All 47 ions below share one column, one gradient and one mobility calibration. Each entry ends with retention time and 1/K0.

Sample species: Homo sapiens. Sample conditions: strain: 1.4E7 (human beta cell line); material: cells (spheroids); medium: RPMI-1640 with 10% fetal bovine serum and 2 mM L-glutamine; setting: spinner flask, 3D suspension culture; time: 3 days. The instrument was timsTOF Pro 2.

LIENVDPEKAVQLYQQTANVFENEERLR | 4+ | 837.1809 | 41.6 min | 1.035
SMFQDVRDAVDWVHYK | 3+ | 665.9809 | 36.0 min | 0.893
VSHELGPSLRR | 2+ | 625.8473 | 9.5 min | 0.906
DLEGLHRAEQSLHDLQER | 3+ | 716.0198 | 29.2 min | 0.938
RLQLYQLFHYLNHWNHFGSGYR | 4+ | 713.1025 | 39.7 min | 0.889
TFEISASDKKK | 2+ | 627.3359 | 9.0 min | 0.920
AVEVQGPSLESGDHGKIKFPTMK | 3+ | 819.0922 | 25.2 min | 1.009
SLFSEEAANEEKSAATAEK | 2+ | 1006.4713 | 21.7 min | 1.231
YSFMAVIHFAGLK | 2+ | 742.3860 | 40.7 min | 1.059
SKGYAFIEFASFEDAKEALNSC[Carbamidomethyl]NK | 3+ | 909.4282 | 36.3 min | 1.090
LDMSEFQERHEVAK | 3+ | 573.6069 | 18.8 min | 0.839
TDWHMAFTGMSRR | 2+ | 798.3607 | 26.1 min | 1.081
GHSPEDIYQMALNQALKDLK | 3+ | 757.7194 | 41.9 min | 0.999
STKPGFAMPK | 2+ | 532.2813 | 14.1 min | 0.874
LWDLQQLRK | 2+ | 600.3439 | 28.3 min | 0.921
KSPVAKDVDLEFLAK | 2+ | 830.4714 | 27.1 min | 1.063
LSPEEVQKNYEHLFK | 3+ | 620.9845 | 30.8 min | 0.872
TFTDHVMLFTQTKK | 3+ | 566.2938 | 26.3 min | 0.832
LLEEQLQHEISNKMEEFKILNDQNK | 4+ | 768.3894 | 37.4 min | 0.977
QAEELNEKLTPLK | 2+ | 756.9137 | 19.5 min | 1.044
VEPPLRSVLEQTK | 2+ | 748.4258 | 25.8 min | 1.005
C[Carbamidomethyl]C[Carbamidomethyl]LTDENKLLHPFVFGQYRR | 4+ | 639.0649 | 31.9 min | 0.894
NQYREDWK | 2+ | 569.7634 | 9.4 min | 0.858
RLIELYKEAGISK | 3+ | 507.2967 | 21.3 min | 0.793
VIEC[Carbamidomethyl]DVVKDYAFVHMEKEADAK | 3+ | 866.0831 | 29.4 min | 1.085
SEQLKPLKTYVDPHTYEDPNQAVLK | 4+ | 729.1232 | 26.8 min | 0.962
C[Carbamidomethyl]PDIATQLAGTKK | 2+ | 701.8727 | 17.3 min | 0.991
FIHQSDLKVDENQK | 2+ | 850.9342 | 12.6 min | 1.138
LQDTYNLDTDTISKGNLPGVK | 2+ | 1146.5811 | 28.8 min | 1.237
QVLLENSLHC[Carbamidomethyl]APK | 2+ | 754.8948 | 19.6 min | 1.063
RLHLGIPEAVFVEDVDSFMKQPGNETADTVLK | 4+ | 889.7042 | 42.0 min | 0.925
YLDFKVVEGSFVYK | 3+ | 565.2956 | 35.9 min | 0.852
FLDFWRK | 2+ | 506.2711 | 32.2 min | 0.838
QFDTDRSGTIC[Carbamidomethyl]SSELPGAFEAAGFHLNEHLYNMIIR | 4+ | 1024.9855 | 41.4 min | 1.185
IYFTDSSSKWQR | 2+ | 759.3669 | 20.7 min | 1.005
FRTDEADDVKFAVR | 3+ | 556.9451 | 20.3 min | 0.842
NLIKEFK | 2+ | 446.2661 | 15.7 min | 0.799
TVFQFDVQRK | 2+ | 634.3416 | 23.4 min | 0.934
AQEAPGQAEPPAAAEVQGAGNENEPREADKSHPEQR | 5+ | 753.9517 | 13.1 min | 0.970
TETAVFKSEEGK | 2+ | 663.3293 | 9.9 min | 0.939
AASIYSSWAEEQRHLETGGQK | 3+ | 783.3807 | 27.0 min | 0.958
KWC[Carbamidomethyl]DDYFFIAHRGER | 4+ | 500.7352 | 27.0 min | 0.759
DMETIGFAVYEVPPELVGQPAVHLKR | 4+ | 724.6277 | 39.6 min | 0.963
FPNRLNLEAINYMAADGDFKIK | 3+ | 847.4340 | 37.5 min | 1.075
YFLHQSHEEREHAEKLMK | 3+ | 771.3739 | 10.9 min | 0.982
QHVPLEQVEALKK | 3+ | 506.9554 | 18.8 min | 0.784
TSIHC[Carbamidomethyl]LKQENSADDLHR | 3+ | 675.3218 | 9.4 min | 0.894